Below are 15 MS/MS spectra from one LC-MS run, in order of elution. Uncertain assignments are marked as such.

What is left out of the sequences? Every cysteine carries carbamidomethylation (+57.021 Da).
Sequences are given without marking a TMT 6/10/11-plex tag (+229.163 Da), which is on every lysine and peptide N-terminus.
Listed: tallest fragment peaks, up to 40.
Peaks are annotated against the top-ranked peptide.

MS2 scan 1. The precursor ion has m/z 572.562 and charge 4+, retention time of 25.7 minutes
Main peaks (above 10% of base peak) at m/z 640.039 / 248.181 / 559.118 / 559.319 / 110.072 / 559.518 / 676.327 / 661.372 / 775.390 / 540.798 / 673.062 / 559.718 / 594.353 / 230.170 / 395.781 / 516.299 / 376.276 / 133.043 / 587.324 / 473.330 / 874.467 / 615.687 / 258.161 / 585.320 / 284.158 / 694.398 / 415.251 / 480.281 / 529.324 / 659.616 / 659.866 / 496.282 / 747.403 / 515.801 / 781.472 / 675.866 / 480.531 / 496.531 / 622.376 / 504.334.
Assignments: nothing assigned
Peptide candidates: unknown
Measured neutral mass: 2286.219 Da

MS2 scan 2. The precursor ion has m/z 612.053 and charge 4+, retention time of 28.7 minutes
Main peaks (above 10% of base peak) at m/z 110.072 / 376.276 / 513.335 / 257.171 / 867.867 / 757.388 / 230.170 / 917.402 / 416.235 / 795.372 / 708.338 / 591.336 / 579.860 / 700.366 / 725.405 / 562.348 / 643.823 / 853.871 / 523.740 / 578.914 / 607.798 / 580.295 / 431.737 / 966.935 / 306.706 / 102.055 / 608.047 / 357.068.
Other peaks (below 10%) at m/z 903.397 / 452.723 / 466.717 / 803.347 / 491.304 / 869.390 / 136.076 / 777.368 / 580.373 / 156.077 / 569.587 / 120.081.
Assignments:
376.276: y1 +K
513.335: y2 +H
257.171: y2++
306.706: y3++ +V
643.823: y8++
700.366: y9++ +L
757.388: y10++ +N
416.235: b2 +AD
708.338: b4 +YE
795.372: b5 +S
466.717: b6++ +H
523.740: b7++ +N
867.867: b12++
917.402: b13++ +V
966.935: b14++ +V
777.368: b5-H2O
607.798: prec-NH3++++
102.055: E immonium
110.072: H immonium
136.076: Y immonium
230.170: tag ion
608.047: prec-NH3++++ 13C
Peptide candidates:
  ADYESHNLYTCEVVHK, carrying a sodium ion in place of a proton (+21.982 Da) at an undetermined site, 90%
Measured neutral mass: 2444.183 Da

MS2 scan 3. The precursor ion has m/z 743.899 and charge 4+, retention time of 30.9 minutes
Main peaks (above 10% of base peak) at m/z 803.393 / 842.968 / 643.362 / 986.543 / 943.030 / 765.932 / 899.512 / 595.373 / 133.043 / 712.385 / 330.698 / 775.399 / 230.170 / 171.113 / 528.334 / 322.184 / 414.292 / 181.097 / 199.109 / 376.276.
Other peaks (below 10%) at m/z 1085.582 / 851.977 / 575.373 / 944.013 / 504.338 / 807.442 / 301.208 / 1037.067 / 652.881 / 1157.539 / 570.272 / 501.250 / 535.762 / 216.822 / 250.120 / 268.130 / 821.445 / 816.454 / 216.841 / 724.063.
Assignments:
376.276: y1 +K
504.338: y2 +Q
575.373: y3 +A
595.373: y6++ +KEQ
652.881: y7++ +D
765.932: y9++ +PE
842.968: y11++ +AT(-18.01)
899.512: y12++ +L
943.030: y13++ +S
986.543: y14++ +S
1037.067: y15++ +T
724.063: y16+++ +P
301.208: b1 +A
414.292: b2 +I
528.334: b3 +N
643.362: b4 +D
803.393: b5 +C
1157.539: b9-H2O
775.399: a5
171.113: internal PT-CO
181.097: internal T(-18.01)P
199.109: internal PT
133.043: C(cam) immonium
230.170: tag ion
Peptide candidates:
  AINDCPTSSLAT(-18.01)PEDKEQAQK, 35%
  AINDCPTS(-18.01)SLATPEDKEQAQK, 25%
  AINDCPTSS(-18.01)LATPEDKEQAQK, 25%
Same sequence; the site is what is uncertain.
Measured neutral mass: 2971.567 Da

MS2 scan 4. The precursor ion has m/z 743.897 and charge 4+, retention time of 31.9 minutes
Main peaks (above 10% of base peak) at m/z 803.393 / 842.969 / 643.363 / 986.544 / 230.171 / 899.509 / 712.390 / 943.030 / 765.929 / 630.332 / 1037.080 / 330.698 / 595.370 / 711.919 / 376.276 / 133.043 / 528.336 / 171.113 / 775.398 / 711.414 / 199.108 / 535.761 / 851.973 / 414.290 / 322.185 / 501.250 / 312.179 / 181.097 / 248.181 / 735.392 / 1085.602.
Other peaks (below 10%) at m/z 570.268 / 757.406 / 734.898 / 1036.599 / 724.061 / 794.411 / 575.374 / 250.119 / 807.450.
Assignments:
376.276: y1 +K
575.374: y3 +AQ
595.370: y6++ +KEQ
765.929: y9++ +PED
807.450: y10++ +T(-18.01)
842.969: y11++ +A
899.509: y12++ +L
943.030: y13++ +S
986.544: y14++ +S
1085.602: y16++ +PT
724.061: y16+++
414.290: b2 +AI
528.336: b3 +N
643.363: b4 +D
803.393: b5 +C
775.398: a5
171.113: internal PT-CO
181.097: internal T(-18.01)P
199.108: internal PT
133.043: C(cam) immonium
230.171: tag ion
Peptide candidates:
  AINDCPTSSLAT(-18.01)PEDKEQAQK, 80%
Measured neutral mass: 2971.559 Da

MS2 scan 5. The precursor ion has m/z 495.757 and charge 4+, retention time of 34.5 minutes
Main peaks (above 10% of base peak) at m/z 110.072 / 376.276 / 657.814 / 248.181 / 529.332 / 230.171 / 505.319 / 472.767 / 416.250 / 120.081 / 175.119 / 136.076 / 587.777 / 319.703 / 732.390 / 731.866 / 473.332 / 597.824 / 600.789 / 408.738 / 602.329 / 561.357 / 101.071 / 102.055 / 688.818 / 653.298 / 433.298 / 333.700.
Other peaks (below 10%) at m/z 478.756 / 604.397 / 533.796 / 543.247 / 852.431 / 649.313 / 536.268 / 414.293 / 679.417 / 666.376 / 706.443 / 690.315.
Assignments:
376.276: y1 +K
505.319: y2 +E
536.268: y7++
600.789: y8++ +E
657.814: y9++ +N
416.250: b1 +W
529.332: b2 +L
333.700: b3++ +H
587.777: b7++
653.298: b8++ +M
688.818: b9++ +A
101.071: Q immonium
102.055: E immonium
110.072: H immonium
230.171: tag ion
Peptide candidates:
  WLHNEDQMAVEK plus a sodium ion in place of a proton (+21.982 Da), site not determined, 90%
Measured neutral mass: 1978.999 Da

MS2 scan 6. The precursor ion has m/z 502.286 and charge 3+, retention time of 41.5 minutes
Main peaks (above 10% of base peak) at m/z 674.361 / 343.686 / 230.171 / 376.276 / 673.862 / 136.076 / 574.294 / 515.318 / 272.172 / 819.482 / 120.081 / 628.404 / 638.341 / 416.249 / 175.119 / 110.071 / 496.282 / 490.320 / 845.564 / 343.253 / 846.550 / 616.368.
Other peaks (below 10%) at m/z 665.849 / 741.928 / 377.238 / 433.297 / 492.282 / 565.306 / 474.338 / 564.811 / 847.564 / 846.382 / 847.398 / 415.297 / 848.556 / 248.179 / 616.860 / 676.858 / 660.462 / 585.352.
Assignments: nothing assigned
Peptide candidates: unidentified
Measured neutral mass: 1503.836 Da

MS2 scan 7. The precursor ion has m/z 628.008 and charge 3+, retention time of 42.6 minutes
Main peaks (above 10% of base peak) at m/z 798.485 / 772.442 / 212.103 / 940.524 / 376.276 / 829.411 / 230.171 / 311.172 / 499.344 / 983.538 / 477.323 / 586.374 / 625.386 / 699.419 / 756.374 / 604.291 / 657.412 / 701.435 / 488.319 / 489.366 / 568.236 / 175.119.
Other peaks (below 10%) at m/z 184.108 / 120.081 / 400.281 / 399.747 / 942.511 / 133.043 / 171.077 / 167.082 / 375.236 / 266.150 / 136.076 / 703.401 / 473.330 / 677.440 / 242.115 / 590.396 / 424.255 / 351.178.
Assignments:
175.119: y1 +R
586.374: y6
699.419: y7 +P(+15.99)
940.524: y10 +P(+15.99)GA
604.291: b4
829.411: b7 +PAG
230.171: tag ion
Peptide candidates:
  GEMGPAGIP(+15.99)GAP(+15.99)GLLGAR, 40%
Measured neutral mass: 1881.002 Da

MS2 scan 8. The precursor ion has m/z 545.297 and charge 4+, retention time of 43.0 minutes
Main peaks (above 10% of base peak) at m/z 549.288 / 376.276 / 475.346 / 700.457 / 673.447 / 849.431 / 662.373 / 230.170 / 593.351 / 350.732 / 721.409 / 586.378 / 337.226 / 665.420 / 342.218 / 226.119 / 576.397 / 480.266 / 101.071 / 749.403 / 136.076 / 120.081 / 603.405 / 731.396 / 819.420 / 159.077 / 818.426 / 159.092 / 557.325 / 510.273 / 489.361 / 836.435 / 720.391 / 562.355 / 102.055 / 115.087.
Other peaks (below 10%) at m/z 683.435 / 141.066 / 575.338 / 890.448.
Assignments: nothing assigned
Peptide candidates: unknown
Measured neutral mass: 2177.159 Da

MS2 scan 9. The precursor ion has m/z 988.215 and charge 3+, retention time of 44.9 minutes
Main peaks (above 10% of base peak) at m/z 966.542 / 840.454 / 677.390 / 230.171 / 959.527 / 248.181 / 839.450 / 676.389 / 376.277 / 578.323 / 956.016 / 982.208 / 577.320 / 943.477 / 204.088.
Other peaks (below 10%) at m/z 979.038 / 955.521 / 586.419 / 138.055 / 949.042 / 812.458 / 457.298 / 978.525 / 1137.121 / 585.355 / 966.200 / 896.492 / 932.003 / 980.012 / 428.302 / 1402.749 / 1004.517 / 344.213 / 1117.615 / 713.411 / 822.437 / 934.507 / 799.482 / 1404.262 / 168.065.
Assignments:
376.277: y1 +K
586.419: y3 +PL
428.302: y5++ +LR
344.213: b1 +N
457.298: b2 +L
585.355: b3 +Q
713.411: b4 +Q
1004.517: b6 +QY
1117.615: b7 +L
966.542: prec-CH4SO+++
982.208: prec-NH3+++
230.171: tag ion
Peptide candidates:
  NLQQQYLQM(+15.99)NQEITELRPLK via the M+1 peak, 85%
Mods: oxidation on M9
Calculated mass: 2960.6159 Da
Explained intensity: 36%
Measured neutral mass: 2961.623 Da (M+1 peak)

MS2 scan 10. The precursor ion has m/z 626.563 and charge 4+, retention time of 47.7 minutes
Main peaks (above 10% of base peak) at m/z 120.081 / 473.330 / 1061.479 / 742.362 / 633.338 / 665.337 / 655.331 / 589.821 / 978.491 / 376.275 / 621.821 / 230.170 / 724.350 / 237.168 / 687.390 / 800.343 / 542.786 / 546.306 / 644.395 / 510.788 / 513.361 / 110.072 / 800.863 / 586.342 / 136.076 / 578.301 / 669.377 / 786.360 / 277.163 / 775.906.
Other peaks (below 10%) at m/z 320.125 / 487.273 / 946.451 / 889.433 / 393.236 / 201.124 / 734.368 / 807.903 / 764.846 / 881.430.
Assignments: nothing assigned
Peptide candidates: unidentified
Measured neutral mass: 2502.223 Da

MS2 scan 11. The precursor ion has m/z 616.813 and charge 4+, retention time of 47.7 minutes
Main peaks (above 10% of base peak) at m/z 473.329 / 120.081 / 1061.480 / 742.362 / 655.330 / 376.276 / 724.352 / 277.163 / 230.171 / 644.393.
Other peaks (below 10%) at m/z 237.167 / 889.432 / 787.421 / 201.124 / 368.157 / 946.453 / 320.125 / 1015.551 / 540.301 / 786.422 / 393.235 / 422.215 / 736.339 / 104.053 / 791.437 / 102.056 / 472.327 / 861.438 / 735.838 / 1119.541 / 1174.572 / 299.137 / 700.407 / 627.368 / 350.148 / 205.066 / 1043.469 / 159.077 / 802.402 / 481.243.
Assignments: nothing assigned
Peptide candidates: not identified
Measured neutral mass: 2463.223 Da

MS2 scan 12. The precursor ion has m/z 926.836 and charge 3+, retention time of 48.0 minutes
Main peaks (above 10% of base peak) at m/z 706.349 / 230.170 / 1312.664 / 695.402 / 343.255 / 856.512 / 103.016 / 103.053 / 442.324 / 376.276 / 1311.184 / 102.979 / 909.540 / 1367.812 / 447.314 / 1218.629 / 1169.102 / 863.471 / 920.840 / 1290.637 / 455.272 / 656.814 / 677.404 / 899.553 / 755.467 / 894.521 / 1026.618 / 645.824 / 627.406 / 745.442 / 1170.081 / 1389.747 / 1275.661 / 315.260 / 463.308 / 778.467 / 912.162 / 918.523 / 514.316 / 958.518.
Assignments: nothing assigned
Peptide candidates: not identified
Measured neutral mass: 2777.486 Da

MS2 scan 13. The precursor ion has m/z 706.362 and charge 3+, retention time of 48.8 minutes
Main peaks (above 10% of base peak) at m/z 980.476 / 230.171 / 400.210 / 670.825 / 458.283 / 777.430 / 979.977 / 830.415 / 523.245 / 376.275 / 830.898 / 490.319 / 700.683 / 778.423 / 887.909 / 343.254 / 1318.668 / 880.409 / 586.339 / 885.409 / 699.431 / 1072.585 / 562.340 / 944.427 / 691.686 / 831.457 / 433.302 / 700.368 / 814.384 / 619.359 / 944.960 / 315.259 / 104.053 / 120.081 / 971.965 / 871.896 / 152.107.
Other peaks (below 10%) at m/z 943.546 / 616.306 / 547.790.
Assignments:
376.275: y1 +K
490.319: y2 +N
619.359: y3 +E
777.430: y5 +GT
523.245: y7++ +MD(+21.98)
887.909: y13++
343.254: b1 +I
458.283: b2 +D
586.339: b3 +Q
699.431: b4 +L
943.546: b6 +MI
1072.585: b7 +E
315.259: a1
700.368: prec-H2O+++
700.683: prec-NH3+++
104.053: M immonium
230.171: tag ion
Peptide candidates:
  IDQLMIEMDGTENK with a sodium ion in place of a proton (+21.982 Da) (unlocalised), 90%
Measured neutral mass: 2116.064 Da

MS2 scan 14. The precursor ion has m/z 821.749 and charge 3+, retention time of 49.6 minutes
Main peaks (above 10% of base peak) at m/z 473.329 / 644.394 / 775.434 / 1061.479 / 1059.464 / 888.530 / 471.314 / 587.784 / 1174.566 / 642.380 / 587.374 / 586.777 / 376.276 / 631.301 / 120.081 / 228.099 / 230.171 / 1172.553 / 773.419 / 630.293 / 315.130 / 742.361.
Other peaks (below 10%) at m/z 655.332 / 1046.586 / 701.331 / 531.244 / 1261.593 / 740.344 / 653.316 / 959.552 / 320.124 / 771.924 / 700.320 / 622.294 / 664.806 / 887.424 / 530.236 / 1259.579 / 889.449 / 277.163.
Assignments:
376.276: y1 +K
473.329: y2 +P
587.374: y3 +N
644.394: y4 +G
655.332: b3 +YFD
742.361: b4 +S
1061.479: b7 +FGD
1174.566: b8 +L
1261.593: b9 +S
228.099: internal SS(-18.01)A
315.130: internal SS(-18.01)AS
320.124: internal FGD
120.081: F immonium
230.171: tag ion
Peptide candidates:
  YFDSFGDLSS(-18.01)ASAIM(+15.99)GNPK, 65%
  YFDSFGDLSSAS(-18.01)AIM(+15.99)GNPK, 15%
  YFDSFGDLS(-18.01)SASAIM(+15.99)GNPK, 5%
Same sequence; the site is what is uncertain.
Measured neutral mass: 2462.225 Da

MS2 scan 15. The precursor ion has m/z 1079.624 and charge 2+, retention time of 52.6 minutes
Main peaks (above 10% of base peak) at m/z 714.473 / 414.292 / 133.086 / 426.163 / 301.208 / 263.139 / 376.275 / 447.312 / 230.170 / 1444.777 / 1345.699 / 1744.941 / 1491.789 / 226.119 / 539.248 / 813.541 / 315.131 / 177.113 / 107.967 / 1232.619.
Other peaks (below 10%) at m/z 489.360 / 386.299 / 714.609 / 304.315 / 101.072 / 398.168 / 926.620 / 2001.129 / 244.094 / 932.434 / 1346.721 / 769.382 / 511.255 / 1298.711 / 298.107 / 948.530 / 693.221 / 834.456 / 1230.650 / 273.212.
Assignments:
376.275: y1 +K
489.360: y2 +I
714.473: y4 +PQ
813.541: y5 +V
926.620: y6 +I
1744.941: y12
301.208: b1 +A
414.292: b2 +L
1232.619: b8
1345.699: b9 +I
1444.777: b10 +V
273.212: a1
386.299: a2
226.119: internal PQ
244.094: internal NE
101.072: Q immonium
230.170: tag ion
Peptide candidates:
  ALPFW(+15.99)NEEIVPQIK, 40%
  ALP(+15.99)FWNEEIVPQIK, 30%
Same sequence; the site is what is uncertain.
Measured neutral mass: 2157.233 Da

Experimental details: Sample: Rattus norvegicus. Conditions of this sample: material: adenohypophysis; multiplexed conditions: negative control and GnRH (gonadorelin) treated. Protein cleavage by trypsin. Instrument = Q Exactive HF; fragmentation = HCD.